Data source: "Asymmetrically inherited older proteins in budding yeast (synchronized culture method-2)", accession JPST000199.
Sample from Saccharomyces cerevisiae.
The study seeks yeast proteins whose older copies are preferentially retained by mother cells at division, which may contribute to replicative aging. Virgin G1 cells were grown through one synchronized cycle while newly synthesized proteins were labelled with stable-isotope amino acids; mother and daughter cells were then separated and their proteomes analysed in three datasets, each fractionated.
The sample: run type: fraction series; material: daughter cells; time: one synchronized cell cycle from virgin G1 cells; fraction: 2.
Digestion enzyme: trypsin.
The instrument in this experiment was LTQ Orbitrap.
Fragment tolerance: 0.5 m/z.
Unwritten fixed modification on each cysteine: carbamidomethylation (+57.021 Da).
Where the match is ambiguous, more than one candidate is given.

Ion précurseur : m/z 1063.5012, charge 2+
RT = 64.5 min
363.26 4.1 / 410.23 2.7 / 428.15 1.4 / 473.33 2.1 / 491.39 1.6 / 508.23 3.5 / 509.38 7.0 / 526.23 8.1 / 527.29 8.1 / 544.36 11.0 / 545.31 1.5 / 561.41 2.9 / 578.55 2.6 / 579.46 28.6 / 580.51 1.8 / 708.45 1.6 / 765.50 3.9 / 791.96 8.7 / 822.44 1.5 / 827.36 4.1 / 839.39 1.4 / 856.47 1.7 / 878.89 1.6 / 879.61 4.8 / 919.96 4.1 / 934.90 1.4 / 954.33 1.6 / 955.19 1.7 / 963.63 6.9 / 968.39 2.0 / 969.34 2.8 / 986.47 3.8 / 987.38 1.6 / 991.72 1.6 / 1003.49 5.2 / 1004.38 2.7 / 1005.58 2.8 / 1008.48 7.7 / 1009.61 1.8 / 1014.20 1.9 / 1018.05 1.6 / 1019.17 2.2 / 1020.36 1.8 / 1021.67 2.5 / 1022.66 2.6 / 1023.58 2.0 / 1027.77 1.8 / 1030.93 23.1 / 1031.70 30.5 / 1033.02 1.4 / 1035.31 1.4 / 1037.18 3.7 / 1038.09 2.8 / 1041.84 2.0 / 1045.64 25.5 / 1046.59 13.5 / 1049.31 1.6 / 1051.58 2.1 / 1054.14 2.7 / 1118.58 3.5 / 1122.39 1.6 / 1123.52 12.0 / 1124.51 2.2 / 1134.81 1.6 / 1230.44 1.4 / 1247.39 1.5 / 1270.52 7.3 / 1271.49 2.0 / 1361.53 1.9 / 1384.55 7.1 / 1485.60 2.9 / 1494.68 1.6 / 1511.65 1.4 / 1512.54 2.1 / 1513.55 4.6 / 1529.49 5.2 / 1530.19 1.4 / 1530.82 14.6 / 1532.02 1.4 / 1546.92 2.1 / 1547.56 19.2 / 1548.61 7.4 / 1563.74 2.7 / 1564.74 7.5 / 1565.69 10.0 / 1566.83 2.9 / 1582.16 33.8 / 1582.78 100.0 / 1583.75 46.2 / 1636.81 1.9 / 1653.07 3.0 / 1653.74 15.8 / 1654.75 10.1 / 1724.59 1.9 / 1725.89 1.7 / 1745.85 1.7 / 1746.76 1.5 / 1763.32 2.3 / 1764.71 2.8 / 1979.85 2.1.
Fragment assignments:
y14 1582.78
y14 isotope 1583.75
y5 579.46
b15 1547.56
y15 1653.74
b15-NH3 1530.82
y10 1123.52
b6 544.36
y15 isotope 1654.75
y14-NH3 1565.69
y14++ 791.96
b6-NH3 527.29
b6-H2O 526.23
y9 1008.48
y14-H2O 1564.74
b15 isotope 1548.61
y11 1270.52
y12 1384.55
y18++ 963.63
b10 1003.49
y8 879.61
y17++ 919.96
y15++ 827.36
y7 765.50
b10-NH3 986.47
b11 1118.58
y5-H2O 561.41
y13 1485.60
y14-NH3 isotope 1566.83
b10 isotope 1004.38
y10 isotope 1124.51
b5 473.33
y11 isotope 1271.49
y5 isotope 580.51
y9 isotope 1009.61
b10-NH3 isotope 987.38
b6 isotope 545.31
b15-NH3 isotope 1532.02
Likeliest peptide: VTSNAAPTNFDENGEPLSEK(+6)
Reliability: firm
Chemical formula: C83[13C]6H138N24O36 | Theoretical neutral mass: 2124.9907 Da | Precursor mass error: -1.3 ppm | Share of listed intensity explained: 61% | Backbone bonds with an ion: 12 of 19 | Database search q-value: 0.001 | Taxon: Saccharomyces cerevisiae | Observed mass: 2124.988 Da